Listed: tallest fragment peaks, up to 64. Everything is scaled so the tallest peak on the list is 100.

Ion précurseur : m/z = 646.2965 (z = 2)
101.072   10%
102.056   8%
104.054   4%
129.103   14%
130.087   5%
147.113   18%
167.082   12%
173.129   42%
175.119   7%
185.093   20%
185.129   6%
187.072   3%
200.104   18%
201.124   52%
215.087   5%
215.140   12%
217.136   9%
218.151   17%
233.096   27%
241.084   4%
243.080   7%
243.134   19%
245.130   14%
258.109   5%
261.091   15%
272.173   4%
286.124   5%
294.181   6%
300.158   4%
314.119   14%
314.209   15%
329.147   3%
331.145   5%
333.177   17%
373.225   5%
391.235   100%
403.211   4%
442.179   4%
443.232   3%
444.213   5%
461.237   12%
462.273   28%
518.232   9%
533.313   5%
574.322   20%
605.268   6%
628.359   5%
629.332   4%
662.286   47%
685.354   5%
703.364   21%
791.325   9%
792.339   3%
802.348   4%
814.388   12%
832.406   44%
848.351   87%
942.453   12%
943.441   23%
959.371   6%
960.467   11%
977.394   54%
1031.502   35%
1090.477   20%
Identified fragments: y1 = 147.113, y2 = 218.151, y3 = 333.177, y4 = 461.237, y5 = 574.322, y6 = 703.364, y7 = 832.406, y8 = 960.467, y9 = 1031.502, b2 = 261.091, y1-H2O = 129.103, y1-NH3 = 130.087, y2-NH3 = 201.124, y4-NH3 = 444.213, y6-H2O = 685.354, y8-H2O = 942.453, y8-NH3 = 943.441, b2-H2O = 243.080, b3-H2O = 314.119, b4-H2O = 442.179, a1 = 102.056, a2 = 233.096, AQE internal = 329.147, MAQ internal = 331.145, imm Q = 101.072, imm M = 104.054
Proposed sequence: EMAQEELQDAK (99%)
Mods: none
Theoretical neutral mass: 1290.5762 Da
Intensity explained: 40%
Backbone bonds with an ion: 9 of 10
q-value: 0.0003
Precursor neutral mass: 1290.578 Da
Residues the ladder does not order: E1-M2

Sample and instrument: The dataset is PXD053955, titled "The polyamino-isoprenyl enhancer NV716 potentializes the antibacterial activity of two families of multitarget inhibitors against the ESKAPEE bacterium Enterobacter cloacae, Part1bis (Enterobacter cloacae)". The sample is from Enterobacter cloacae. The sample: strain: ATCC 23355; material: cell lysate; extract: streptavidin enrichment of click-labelled proteins. Proteins were digested with trypsin. Run on Q Exactive Plus. Charge deconvolution was applied to those fragments whose charge was readable.